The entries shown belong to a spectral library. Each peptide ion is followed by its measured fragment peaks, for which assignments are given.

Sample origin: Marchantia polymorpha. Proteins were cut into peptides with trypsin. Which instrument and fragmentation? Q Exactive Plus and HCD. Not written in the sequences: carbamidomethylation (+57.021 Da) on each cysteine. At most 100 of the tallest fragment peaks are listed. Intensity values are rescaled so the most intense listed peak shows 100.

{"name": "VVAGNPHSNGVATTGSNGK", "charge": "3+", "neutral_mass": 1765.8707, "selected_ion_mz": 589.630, "peaks": [[1784.192,7],[1092.517,13,"y12"],[1068.830,6],[1066.148,7],[965.352,8],[893.408,25],[834.397,14,"y18^2"],[822.368,8],[784.872,48,"y17^2"],[776.361,23,"y17-17^2"],[749.356,12,"y16^2"],[735.360,20,"y8"],[664.323,22,"y7"],[663.821,22,"y14^2"],[658.398,6],[655.311,10,"y14-17^2"],[654.812,9,"y14-18^2"],[631.323,6],[615.295,10,"y13^2"],[581.270,6],[580.275,40],[572.338,10],[571.779,9],[571.362,11],[571.269,9],[568.263,8],[563.274,9,"y6"],[557.258,10],[545.333,22],[531.268,6],[500.184,6],[480.222,5],[477.227,6],[444.241,11],[432.753,5],[426.995,5],[426.236,6],[416.289,7],[387.222,22],[372.193,16],[362.248,8],[359.229,9],[353.146,6],[331.233,10],[330.182,6],[329.185,9],[318.177,10,"y3"],[311.173,10],[303.202,25],[288.155,53],[286.140,8],[270.144,27],[266.598,6],[260.196,10],[259.107,21],[235.118,10],[218.150,19],[210.921,6],[204.134,70,"y2"],[201.123,9],[199.181,10],[199.144,41,"b2"],[187.071,10],[186.123,9,"y2-18"],[185.164,9],[185.128,16],[175.119,22],[171.149,100,"a2"],[159.076,7],[157.133,10],[147.112,34,"y1"],[139.073,12],[130.086,15,"y1-17"],[129.102,54,"y1-18"],[128.082,7],[127.050,5],[122.081,13],[115.431,5],[104.070,6],[102.056,7],[101.071,7],[100.077,6]]}
Posterior probability: 99%

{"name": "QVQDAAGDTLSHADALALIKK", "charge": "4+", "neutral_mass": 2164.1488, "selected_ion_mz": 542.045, "peaks": [[1278.662,7],[1052.495,12],[942.592,23,"y9"],[939.406,8],[871.559,15,"y8"],[869.378,7],[868.389,14],[856.488,17],[854.479,63],[853.475,22],[812.455,34,"y16^2"],[810.478,14],[809.461,11],[776.936,100,"y15^2"],[768.428,10,"y15-17^2"],[767.938,18,"y15-18^2"],[766.331,12],[756.528,10,"y7"],[753.434,25],[752.421,13],[748.427,21,"y14^2"],[738.391,8],[731.826,17,"b15-18^2"],[714.410,29],[710.403,10],[696.309,17,"b14-18^2"],[690.911,43,"y13^2"],[681.849,68],[667.261,17],[652.301,7,"b7-18"],[640.885,13],[640.345,51],[639.344,42],[595.280,15,"b6-18"],[583.847,44,"y11^2"],[577.270,7],[572.412,31,"y5"],[546.297,8],[540.330,23,"y10^2"],[526.259,25],[525.228,16,"b5-17"],[524.245,35,"b5-18"],[512.289,11],[501.373,20,"y4"],[486.301,13],[471.217,28,"b4"],[460.943,7,"y13^3"],[454.194,31,"b4-17"],[453.207,40,"b4-18"],[428.746,18],[425.232,8],[388.292,21,"y3"],[378.770,8,"y7^2"],[357.709,11],[341.217,11],[339.164,24,"b3-17"],[330.165,19],[318.180,9],[315.130,13,"internal QDA"],[312.154,30],[298.102,13],[286.709,9,"y5^2"],[275.207,40,"y2"],[271.630,11],[257.196,10,"y2-18"],[251.191,7,"y4^2"],[244.092,25,"internal QD"],[242.185,12,"internal IK"],[233.164,27],[229.117,28],[228.133,28,"b2"],[225.097,10,"internal SH"],[217.081,7,"internal DT"],[215.138,20,"internal TL"],[211.107,22,"b2-17"],[210.123,8,"b2-18"],[201.123,92,"internal LS"],[200.139,40,"a2"],[197.128,7,"internal TL-18"],[187.144,29,"internal TL-28"],[187.071,15,"internal DA"],[185.128,10,"internal AL"],[183.112,53,"internal LS-18"],[182.128,8],[175.118,24],[173.055,8,"internal GD"],[171.112,10],[159.076,17,"internal DA-28"],[157.133,14,"internal AL-28"],[147.112,33,"y1"],[143.118,18],[143.081,8,"internal AA"],[136.076,14],[130.086,12,"y1-17"],[129.102,90,"y1-18"],[129.065,13,"internal AG"],[120.081,45],[110.071,10,"imm H"],[102.055,8],[101.071,37,"a1"]]}
Posterior probability: 99%